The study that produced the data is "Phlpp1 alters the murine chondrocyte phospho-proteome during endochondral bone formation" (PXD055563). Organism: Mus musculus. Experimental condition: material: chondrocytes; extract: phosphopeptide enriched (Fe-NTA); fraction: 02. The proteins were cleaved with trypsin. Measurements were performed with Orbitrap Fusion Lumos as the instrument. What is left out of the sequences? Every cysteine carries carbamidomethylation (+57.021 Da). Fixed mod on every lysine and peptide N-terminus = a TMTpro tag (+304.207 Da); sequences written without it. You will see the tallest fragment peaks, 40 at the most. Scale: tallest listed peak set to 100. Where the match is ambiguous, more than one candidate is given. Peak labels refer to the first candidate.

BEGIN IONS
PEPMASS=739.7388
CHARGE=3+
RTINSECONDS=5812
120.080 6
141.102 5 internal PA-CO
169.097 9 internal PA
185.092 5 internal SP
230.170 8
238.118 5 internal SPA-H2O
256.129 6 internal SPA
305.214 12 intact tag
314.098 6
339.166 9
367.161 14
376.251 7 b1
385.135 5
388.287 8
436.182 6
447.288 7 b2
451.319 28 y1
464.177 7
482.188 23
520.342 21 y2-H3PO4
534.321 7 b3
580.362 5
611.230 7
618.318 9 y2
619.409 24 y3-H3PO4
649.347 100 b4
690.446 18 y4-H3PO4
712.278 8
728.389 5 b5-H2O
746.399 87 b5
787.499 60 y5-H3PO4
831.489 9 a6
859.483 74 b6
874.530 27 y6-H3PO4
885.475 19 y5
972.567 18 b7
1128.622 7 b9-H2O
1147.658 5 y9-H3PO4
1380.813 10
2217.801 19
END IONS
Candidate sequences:
1. AASDPLLSSVSPAVS(+79.97)K | 99%
Formula: C82[13C]14H164N19[15N]4O33P
Share of listed intensity explained: 80%
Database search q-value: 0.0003
Species: Mus musculus